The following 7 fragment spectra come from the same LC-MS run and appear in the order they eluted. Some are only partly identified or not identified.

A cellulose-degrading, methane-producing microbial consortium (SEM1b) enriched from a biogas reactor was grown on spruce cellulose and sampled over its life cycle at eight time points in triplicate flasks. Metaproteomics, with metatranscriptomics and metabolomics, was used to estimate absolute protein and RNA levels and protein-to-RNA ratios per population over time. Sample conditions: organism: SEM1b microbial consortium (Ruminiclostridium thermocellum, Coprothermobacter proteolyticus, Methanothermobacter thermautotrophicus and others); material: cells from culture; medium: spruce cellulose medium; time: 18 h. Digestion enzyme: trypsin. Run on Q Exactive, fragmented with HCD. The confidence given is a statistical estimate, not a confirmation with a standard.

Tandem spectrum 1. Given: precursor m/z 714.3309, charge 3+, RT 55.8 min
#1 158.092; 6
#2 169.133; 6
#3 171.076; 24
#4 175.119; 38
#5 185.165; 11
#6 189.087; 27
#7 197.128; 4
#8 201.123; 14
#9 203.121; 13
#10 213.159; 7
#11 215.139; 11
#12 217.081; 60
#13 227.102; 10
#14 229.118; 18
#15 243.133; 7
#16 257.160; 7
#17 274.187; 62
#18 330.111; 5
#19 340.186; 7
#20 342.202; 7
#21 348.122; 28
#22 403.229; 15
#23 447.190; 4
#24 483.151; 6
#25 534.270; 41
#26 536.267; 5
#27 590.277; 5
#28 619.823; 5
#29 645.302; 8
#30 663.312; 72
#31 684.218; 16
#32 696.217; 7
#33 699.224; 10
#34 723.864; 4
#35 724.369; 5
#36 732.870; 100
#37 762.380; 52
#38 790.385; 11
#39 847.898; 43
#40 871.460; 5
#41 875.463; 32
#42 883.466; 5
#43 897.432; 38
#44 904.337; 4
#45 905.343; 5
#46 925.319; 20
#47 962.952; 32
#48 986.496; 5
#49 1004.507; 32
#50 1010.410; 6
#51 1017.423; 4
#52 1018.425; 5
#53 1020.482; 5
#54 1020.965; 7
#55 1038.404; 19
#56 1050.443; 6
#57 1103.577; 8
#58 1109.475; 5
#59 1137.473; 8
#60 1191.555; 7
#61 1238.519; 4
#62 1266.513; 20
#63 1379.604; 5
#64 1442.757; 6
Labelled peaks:
175.119	y1 +R
274.187	y2 +V
403.229	y3 +E
534.270	y4 +M
663.312	y5 +E
762.380	y6 +V
875.463	y7 +L
1004.507	y8 +E
1103.577	y9 +V
732.870	y12++ +PE(+21.98)L
790.385	y13++ +D
847.898	y14++ +D
897.432	y15++ +V
962.952	y16++ +M
217.081	b2 +TD
348.122	b3 +M
447.190	b4 +V
925.319	b8
1038.404	b9 +L
1137.473	b10 +V
1266.513	b11 +E
1379.604	b12 +L
158.092	y1-NH3
257.160	y2-NH3
645.302	y5-H2O
986.496	y8-H2O
723.864	y12-H2O++
330.111	b3-H2O
189.087	a2
1010.410	a9
1109.475	a10
1238.519	a11
185.165	internal LV-CO
201.123	internal VE-CO
213.159	internal LV
215.139	internal EL-CO
229.118	internal VE
243.133	internal EL
342.202	internal LVE
590.277	internal PE(+21.98)LVE
724.369	y12-H2O++ isotope
Possible sequences:
- TDMVDDPELVELVEMEVR + a sodium ion in place of a proton (+21.982 Da) (site open)	90%
Precursor neutral mass: 2139.971 Da

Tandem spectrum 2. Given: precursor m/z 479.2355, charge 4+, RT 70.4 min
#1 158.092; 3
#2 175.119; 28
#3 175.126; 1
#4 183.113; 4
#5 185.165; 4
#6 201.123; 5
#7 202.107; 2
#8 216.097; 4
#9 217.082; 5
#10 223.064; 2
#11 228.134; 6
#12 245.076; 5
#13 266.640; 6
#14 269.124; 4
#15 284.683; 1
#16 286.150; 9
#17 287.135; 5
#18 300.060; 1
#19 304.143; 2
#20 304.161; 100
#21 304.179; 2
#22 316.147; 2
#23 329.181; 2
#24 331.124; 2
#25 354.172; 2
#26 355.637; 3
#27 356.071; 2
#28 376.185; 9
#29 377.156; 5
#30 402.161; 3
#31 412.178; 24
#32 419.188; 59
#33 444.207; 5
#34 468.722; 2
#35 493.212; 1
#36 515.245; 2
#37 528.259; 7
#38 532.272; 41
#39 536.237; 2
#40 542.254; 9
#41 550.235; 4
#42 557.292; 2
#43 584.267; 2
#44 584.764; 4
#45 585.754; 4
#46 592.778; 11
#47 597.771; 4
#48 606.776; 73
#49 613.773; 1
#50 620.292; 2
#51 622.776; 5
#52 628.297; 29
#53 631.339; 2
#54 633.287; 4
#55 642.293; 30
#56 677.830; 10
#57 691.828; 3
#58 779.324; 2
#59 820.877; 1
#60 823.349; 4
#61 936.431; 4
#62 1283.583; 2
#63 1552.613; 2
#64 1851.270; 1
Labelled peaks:
175.119	y1 +R
304.161	y2 +E
419.188	y3 +D
532.272	y4 +I
266.640	y4++
631.339	y5 +V
622.776	y10++
228.134	b2 +LN
329.181	b3 +T
444.207	b4 +D
557.292	b5 +I
823.349	b7 +ID(+37.95)
936.431	b8 +I
1283.583	b11 +FEA
158.092	y1-NH3
286.150	y2-H2O
287.135	y2-NH3
402.161	y3-NH3
515.245	y4-NH3
613.773	y10-H2O++
216.097	internal NT
217.082	internal TD
245.076	internal DE
331.124	internal NTD
Possible sequences:
- LNTDIIDIFEAVIDER plus a calcium ion in place of two protons (+37.947 Da), site not determined	90%
Precursor neutral mass: 1912.913 Da

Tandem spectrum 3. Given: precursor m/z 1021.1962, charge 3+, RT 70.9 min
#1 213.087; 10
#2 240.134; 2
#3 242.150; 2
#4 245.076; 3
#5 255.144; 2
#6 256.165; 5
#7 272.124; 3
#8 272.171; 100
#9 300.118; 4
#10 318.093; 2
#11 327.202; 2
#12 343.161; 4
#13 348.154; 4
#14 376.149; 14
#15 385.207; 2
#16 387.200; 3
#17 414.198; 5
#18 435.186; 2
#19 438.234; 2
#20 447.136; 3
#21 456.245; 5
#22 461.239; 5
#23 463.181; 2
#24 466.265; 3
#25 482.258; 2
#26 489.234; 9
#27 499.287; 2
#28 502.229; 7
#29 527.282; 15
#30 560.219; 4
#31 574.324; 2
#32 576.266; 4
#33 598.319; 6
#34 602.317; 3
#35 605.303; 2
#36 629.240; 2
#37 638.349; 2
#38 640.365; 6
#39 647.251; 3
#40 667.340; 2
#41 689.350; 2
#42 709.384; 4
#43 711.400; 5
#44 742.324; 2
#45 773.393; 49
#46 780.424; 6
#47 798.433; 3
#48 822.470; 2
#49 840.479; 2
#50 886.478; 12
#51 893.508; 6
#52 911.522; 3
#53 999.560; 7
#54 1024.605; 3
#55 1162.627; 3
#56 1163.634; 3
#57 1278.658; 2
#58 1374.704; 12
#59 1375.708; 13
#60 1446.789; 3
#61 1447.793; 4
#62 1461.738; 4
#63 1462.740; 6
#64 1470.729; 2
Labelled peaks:
272.171	y2 +PR
387.200	y3 +D
605.303	y5 +AF
773.393	y7 +PA
886.478	y8 +I
999.560	y9 +I
1162.627	y10 +Y
1374.704	y12 +PD
1461.738	y13 +S
256.165	b3 +IAA
255.144	y2-NH3
638.349	b7-H2O
709.384	b8-H2O
213.087	internal PD
240.134	internal PAA
245.076	internal DE
300.118	internal SPD
376.149	internal PDY
385.207	internal EAIA
463.181	internal SPDY
489.234	internal PDYI
502.229	internal PAAFD
602.317	internal PDYII
1163.634	y10 isotope
1375.708	y12 isotope
1462.740	y13 isotope
Possible sequences:
- IAASEAIASLVSDEELSPDYIIPAAFDPR picked at isotope +1	85%
Precursor neutral mass: 3060.567 Da (M+1 peak)

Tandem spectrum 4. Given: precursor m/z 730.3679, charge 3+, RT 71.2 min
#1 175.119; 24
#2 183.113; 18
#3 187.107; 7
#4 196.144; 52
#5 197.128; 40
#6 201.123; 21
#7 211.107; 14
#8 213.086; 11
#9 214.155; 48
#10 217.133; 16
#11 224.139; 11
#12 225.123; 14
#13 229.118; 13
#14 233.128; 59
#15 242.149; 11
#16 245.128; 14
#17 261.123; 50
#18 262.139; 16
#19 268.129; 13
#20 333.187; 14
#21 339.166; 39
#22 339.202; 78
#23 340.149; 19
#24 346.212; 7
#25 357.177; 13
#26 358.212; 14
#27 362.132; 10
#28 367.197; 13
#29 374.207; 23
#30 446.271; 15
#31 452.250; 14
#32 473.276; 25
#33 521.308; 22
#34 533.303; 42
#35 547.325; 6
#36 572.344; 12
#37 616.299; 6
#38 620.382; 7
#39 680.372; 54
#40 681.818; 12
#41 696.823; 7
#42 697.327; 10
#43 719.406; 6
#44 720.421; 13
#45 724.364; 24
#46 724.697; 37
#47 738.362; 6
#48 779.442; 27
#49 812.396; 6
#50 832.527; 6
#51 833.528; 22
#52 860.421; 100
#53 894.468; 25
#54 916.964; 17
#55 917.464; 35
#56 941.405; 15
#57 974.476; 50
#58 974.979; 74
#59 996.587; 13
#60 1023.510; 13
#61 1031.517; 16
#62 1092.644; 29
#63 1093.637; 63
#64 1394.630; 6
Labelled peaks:
175.119	y1 +R
333.187	y3 +TG
446.271	y4 +I
533.303	y5 +S
680.372	y6 +F
779.442	y7 +V
894.468	y8 +D
616.299	y11++ +SVE(+21.98)
681.818	y12++ +M
738.362	y13++ +L
860.421	y15++ +PF
916.964	y16++ +L
974.476	y17++ +D
242.149	b2 +QI
357.177	b3 +D
224.139	b2-H2O
225.123	b2-NH3
339.166	b3-H2O
340.149	b3-NH3
452.250	b4-H2O
214.155	a2
724.364	precursor-H2O+++
724.697	precursor-NH3+++
183.113	internal SI-H2O
187.107	internal SV
201.123	internal SI
217.133	internal PF-CO
229.118	internal ID
245.128	internal PF
358.212	internal LPF
917.464	y16++ isotope
974.979	y17++ isotope
Possible sequences:
- QIDLPFLMSVEDVFSITGR with a sodium ion in place of a proton (+21.982 Da); the site is not settled	90%
Precursor neutral mass: 2188.082 Da

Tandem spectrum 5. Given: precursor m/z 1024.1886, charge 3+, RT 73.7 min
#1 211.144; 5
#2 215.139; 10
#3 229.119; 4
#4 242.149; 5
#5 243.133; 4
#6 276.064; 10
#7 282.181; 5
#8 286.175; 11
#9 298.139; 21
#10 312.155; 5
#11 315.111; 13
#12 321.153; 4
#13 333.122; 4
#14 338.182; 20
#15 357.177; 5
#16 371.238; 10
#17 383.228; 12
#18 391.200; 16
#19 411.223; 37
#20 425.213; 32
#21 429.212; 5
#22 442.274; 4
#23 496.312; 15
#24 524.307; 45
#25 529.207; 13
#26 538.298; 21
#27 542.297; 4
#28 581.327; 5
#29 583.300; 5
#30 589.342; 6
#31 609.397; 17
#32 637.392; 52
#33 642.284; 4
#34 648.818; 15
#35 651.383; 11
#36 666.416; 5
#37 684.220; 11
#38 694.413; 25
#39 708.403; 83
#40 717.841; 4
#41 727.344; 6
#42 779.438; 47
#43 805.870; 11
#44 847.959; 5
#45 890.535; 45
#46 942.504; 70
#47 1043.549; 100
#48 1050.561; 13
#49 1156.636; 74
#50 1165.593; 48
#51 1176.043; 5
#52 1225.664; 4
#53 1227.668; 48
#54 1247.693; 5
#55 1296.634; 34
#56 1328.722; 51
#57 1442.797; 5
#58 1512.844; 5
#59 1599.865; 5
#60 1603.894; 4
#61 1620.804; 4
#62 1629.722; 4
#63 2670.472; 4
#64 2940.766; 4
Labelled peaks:
338.182	y2 +YR
211.144	b2 +LP
282.181	b3 +A
411.223	b4 +E
524.307	b5 +L
637.392	b6 +L
694.413	b7 +G
890.535	b9 +PV
1050.561	b10 +C(+57.02)
1165.593	b11 +D
1296.634	b12 +M
321.153	y2-NH3
383.228	a4
496.312	a5
609.397	a6
666.416	a7
242.149	internal AGI
286.175	internal ALT
298.139	internal PAE
581.327	internal PAELLG
Possible sequences:
- LPAELLGPVC(+57.02)DMC(+57.02)SALTAITYAGILTYR picked at isotope +1	60%
- PLAELLGPVC(+57.02)DMC(+57.02)SALTAITYAGILTYR picked at isotope +1	30%
Precursor neutral mass: 3069.544 Da (M+1 peak)

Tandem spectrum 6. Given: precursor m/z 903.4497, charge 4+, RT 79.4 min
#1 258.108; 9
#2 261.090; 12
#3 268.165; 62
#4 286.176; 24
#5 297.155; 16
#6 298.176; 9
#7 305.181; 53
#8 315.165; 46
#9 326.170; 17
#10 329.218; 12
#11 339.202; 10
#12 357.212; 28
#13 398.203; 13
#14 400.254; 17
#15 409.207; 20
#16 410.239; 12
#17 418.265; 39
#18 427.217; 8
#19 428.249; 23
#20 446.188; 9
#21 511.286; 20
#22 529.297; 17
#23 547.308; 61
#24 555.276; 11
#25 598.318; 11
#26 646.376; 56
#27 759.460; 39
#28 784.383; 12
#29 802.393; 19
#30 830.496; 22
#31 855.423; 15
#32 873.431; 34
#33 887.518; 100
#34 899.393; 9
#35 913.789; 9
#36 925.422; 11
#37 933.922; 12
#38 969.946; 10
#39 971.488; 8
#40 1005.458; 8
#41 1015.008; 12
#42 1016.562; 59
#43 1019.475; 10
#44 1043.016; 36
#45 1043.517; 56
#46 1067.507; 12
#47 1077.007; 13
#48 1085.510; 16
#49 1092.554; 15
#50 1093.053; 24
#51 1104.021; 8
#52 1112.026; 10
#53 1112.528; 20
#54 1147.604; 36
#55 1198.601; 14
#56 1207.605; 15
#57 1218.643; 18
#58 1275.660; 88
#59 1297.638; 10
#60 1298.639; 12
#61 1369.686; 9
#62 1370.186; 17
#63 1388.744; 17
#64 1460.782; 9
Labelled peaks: -
Possible sequences: no reliable match
Precursor neutral mass: 3609.770 Da

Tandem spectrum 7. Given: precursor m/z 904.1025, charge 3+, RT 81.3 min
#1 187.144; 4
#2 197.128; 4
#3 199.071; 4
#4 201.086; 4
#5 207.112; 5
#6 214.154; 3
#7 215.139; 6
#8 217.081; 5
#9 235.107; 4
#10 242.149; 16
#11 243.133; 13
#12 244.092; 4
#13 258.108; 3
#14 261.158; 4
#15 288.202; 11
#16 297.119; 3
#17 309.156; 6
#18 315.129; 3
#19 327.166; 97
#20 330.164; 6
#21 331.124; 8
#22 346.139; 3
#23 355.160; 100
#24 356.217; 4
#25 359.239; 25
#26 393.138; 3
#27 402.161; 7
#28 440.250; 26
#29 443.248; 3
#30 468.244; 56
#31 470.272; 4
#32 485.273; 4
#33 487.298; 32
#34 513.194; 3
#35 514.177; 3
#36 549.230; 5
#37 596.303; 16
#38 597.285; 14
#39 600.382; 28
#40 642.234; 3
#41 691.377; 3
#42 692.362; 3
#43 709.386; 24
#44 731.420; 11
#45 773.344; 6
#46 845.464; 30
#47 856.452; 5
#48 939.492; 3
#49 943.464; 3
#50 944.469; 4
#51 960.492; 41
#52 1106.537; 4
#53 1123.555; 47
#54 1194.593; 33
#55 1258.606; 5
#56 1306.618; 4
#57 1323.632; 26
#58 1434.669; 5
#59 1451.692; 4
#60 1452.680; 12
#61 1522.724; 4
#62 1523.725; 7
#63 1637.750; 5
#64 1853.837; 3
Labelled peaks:
288.202	y2 +IR
359.239	y3 +A
487.298	y4 +Q
600.382	y5 +I
731.420	y6 +M
845.464	y7 +N
960.492	y8 +D
1123.555	y9 +Y
1194.593	y10 +A
1323.632	y11 +E
1451.692	y12 +Q
1522.724	y13 +A
201.086	b2 +Q(+0.98)A
258.108	b3 +G
470.272	y4-NH3
943.464	y8-NH3
1106.537	y9-NH3
1306.618	y11-NH3
1434.669	y12-NH3
297.119	internal ENA-H2O
315.129	internal ENA
331.124	internal SEN
393.138	internal YDN
402.161	internal SENA
1523.725	y13 isotope
Possible sequences:
- Q(+0.98)AGVIQLFSENAQEAYDNMIQAIR	80%
Precursor neutral mass: 2709.286 Da